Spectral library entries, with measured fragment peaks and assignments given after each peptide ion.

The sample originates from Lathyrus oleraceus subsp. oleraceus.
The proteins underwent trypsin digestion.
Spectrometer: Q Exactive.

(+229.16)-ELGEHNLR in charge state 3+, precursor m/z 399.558
110.072, 1.00 (imm(H))
112.076, 0.05
112.087, 0.06 (imm(R-NH3))
115.087, 0.03
116.071, 0.04
158.092, 0.07 (y1-NH3)
175.119, 0.39 (y1)
182.093, 0.13
183.112, 0.03
200.139, 0.13 (int(NL-CO))
207.088, 0.04
221.103, 0.06
228.135, 0.02 (int(NL))
230.170, 0.33 (intact tag)
235.083, 0.02
244.995, 0.02
249.098, 0.05 (int(EH-H2O))
252.109, 0.07 (int(HN))
253.242, 0.17
253.254, 0.17
254.635, 0.03
255.249, 0.17
255.261, 0.26
257.268, 0.14
259.262, 0.12
261.269, 0.11
267.109, 0.03 (int(EH))
268.633, 0.03
271.177, 0.05 (y2-NH3)
281.160, 0.04
288.203, 0.15 (y2)
300.687, 0.06
306.121, 0.03
311.219, 0.03
327.215, 0.03
331.218, 0.29 (a1)
347.183, 0.04
359.212, 0.66 (b1)
363.142, 0.03
365.195, 0.03 (int(HNL))
368.193, 0.04
376.218, 0.03
385.218, 0.12 (y3-NH3)
389.212, 0.03 (b5-H2O++)
393.553, 0.03 (p-H2O+++)
402.246, 0.44 (y3)
413.214, 0.03
423.665, 0.02
424.250, 0.04
444.302, 0.11 (a2)
455.236, 0.02 (b6++)
472.298, 0.35 (b2)
501.322, 0.03 (a3)
522.277, 0.04 (y4-NH3)
523.031, 0.03
529.318, 0.52 (b3)
539.305, 0.39 (y4)
630.367, 0.34 (a4)
658.362, 0.29 (b4)
661.936, 0.03
725.372, 0.09 (y6)
795.419, 0.14 (b5)
831.318, 0.04
864.612, 0.05
Chance of being right: 99%

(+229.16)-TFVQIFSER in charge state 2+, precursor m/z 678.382
110.072, 0.22
112.087, 0.03 (imm(R-NH3))
113.071, 0.02
115.087, 0.02
116.071, 0.05
120.081, 0.34 (imm(F))
136.076, 0.20
158.092, 0.05 (y1-NH3)
173.149, 0.06
175.119, 0.26 (y1)
176.159, 0.03
186.153, 0.08
188.160, 0.05
200.140, 0.02
211.593, 0.02
214.155, 0.03
217.082, 0.04
219.149, 0.02
228.134, 0.04
230.114, 0.03
230.170, 0.67 (intact tag)
233.164, 0.02
235.107, 0.02
248.180, 0.09
249.124, 0.03
253.251, 1.00
255.251, 0.80
257.258, 0.55
259.264, 0.46
269.124, 0.02
287.191, 0.05
303.223, 0.05 (a1)
326.730, 0.03
331.217, 0.06 (b1)
349.242, 0.05
359.881, 0.03
376.276, 0.14
377.238, 0.11
415.292, 0.03
450.292, 0.05 (a2)
473.329, 0.03
478.285, 0.18 (b2)
499.176, 0.04
523.032, 0.03
538.263, 0.04 (y4)
540.301, 0.04
575.209, 0.03
577.354, 0.17 (b3)
594.379, 0.05
600.392, 0.04
654.344, 0.07
668.358, 0.06
675.359, 0.04
705.415, 0.30 (b4)
811.318, 0.04
818.496, 0.06 (b5)
827.554, 0.04
867.940, 0.04
884.346, 0.04
1025.541, 0.05 (y8)
1064.453, 0.05
1199.634, 0.07
1200.632, 0.20
1355.750, 0.17 (p)
Chance of being right: 99%

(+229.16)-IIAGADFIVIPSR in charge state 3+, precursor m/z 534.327
112.087, 0.02 (imm(R-NH3))
115.087, 0.01
116.071, 0.02
120.081, 0.58 (imm(F))
157.097, 0.02 (int(PS-CO))
157.108, 0.01 (y1-H2O)
175.119, 0.20 (y1)
183.149, 0.01 (int(IP-CO))
184.108, 0.01
185.092, 0.05 (int(PS))
185.165, 0.09 (int(IV-CO))
187.071, 0.01 (int(AD))
202.118, 0.04
211.144, 0.01 (int(IP))
213.160, 0.05 (int(IV))
230.170, 0.22 (intact tag)
233.165, 0.04 (int(FI-CO))
235.107, 0.03 (int(DF-CO))
244.092, 0.03 (int(GAD))
245.124, 0.08 (y2-NH3)
253.249, 0.06
255.258, 0.09
257.261, 0.08
259.267, 0.07
261.160, 0.03 (int(FI))
262.151, 0.03 (y2)
263.102, 0.01 (int(DF))
281.160, 0.01
299.171, 0.03
311.183, 0.02
315.129, 0.01 (int(AGAD))
315.178, 0.04
315.259, 0.14 (a1)
324.167, 0.03
341.193, 0.03 (y3-H2O)
342.177, 0.27 (y3-NH3)
342.270, 0.01
343.254, 0.31 (b1)
351.311, 0.01
359.203, 0.35 (y3)
428.343, 0.04 (a2)
453.219, 0.02
455.260, 0.03 (y4-NH3)
456.338, 0.26 (b2)
472.288, 0.23 (y4)
499.380, 0.02 (a3)
527.375, 0.23 (b3)
553.346, 0.02 (y5-H2O)
571.356, 0.53 (y5)
584.396, 0.28 (b4)
627.438, 0.04 (a5)
655.434, 0.13 (b5)
672.460, 0.01
684.440, 0.13 (y6)
698.478, 0.03
769.459, 0.02
770.461, 1.00 (b6)
831.508, 0.02 (y7)
889.533, 0.08 (a7)
917.528, 0.17 (b7)
Chance of being right: 99%